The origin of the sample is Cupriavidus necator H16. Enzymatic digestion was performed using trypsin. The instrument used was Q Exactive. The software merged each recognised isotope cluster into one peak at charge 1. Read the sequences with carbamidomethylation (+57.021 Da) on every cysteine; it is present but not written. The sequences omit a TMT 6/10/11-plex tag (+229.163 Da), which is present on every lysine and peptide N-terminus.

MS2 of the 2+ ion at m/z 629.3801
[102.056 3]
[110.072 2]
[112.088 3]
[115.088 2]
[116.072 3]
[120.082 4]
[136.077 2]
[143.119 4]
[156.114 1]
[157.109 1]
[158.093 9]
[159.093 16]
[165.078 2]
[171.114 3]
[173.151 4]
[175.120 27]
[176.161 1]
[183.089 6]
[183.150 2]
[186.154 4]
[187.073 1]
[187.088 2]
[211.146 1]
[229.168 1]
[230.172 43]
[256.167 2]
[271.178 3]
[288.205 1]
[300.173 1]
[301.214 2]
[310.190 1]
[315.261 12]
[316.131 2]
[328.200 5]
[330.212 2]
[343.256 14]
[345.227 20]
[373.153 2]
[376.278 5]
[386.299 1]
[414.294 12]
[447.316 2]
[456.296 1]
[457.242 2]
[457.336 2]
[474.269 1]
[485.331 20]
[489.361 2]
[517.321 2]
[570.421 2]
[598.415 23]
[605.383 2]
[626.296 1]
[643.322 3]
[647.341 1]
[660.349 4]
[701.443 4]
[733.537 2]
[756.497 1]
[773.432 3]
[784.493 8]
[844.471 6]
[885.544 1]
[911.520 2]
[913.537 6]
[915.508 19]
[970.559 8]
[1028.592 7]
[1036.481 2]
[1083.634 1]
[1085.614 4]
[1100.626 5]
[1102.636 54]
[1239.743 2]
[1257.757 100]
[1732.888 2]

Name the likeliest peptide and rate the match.
1. IAAIWEGLR (0.99)

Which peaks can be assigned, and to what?
102.056 → imm E
112.088 → imm R-NH3
143.119 → int(GL-CO)
157.109 → y1-H2O
158.093 → y1-NH3
159.093 → imm W
171.114 → int(GL)
175.120 → y1
187.073 → int(EG)
230.172 → cleaved tag
256.167 → int(AAI)
271.178 → y2-NH3
288.205 → y2
300.173 → int(IW)
315.261 → a1
316.131 → int(WE)
328.200 → y3-NH3
343.256 → b1
345.227 → y3
373.153 → int(WEG)
386.299 → a2
414.294 → b2
457.242 → y4-NH3
457.336 → a3
474.269 → y4
485.331 → b3
570.421 → a4
598.415 → b4
643.322 → y5-NH3
660.349 → y5
756.497 → a5
773.432 → y6
784.493 → b5
844.471 → y7
885.544 → a6
913.537 → b6
915.508 → y8
970.559 → b7
1083.634 → b8
1257.757 → prec